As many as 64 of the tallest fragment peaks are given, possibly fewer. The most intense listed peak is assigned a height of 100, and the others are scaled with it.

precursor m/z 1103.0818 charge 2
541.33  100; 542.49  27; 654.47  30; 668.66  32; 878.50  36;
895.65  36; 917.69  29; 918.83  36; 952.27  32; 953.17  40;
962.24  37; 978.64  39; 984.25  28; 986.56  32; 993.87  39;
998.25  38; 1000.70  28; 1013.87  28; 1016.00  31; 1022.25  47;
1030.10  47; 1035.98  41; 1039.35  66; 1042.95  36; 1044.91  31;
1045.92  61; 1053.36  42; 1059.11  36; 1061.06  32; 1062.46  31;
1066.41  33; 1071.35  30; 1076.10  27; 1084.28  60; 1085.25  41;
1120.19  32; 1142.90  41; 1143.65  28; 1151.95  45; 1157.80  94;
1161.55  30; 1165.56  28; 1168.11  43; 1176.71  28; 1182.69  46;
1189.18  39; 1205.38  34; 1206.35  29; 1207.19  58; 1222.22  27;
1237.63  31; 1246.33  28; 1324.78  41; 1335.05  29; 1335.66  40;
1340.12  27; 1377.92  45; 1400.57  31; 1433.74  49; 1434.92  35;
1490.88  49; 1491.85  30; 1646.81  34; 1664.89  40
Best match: LTAQTEAGPVSDFYALPVGIR
Confidence in the match: probable
Modifications: none
Calculated monoisotopic mass: 2204.1477 Da
Error: +0.6 ppm
Matched intensity: 16%
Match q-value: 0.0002
Protein match: Beta-glucuronidase (GUSB, F7CWM6)
Taxon: Equus caballus
Observed mass: 2204.149 Da
Assignments:
541.33  100 [y5]; 542.49  27 [y5 isotope]; 654.47  30 [y6]; 668.66  32 [?]; 878.50  36 [?];
895.65  36 [?]; 917.69  29 [?]; 918.83  36 [?]; 952.27  32 [?]; 953.17  40 [?];
962.24  37 [?]; 978.64  39 [?]; 984.25  28 [?]; 986.56  32 [?]; 993.87  39 [?];
998.25  38 [?]; 1000.70  28 [?]; 1013.87  28 [?]; 1016.00  31 [?]; 1022.25  47 [?];
1030.10  47 [?]; 1035.98  41 [?]; 1039.35  66 [?]; 1042.95  36 [?]; 1044.91  31 [?];
1045.92  61 [?]; 1053.36  42 [?]; 1059.11  36 [?]; 1061.06  32 [?]; 1062.46  31 [?];
1066.41  33 [?]; 1071.35  30 [?]; 1076.10  27 [?]; 1084.28  60 [?]; 1085.25  41 [?];
1120.19  32 [?]; 1142.90  41 [?]; 1143.65  28 [?]; 1151.95  45 [?]; 1157.80  94 [?];
1161.55  30 [?]; 1165.56  28 [?]; 1168.11  43 [?]; 1176.71  28 [?]; 1182.69  46 [?];
1189.18  39 [?]; 1205.38  34 [?]; 1206.35  29 [?]; 1207.19  58 [?]; 1222.22  27 [?];
1237.63  31 [y11]; 1246.33  28 [?]; 1324.78  41 [?]; 1335.05  29 [?]; 1335.66  40 [?];
1340.12  27 [?]; 1377.92  45 [?]; 1400.57  31 [?]; 1433.74  49 [y13]; 1434.92  35 [y13 isotope];
1490.88  49 [y14]; 1491.85  30 [y14 isotope]; 1646.81  34 [?]; 1664.89  40 [b16]

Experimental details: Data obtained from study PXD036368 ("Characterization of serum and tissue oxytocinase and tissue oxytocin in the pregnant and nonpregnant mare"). Material from Equus caballus was analysed. Peptides were generated by digestion with trypsin. Acquired on Orbitrap Fusion. Fragment tolerance: 0.5 m/z.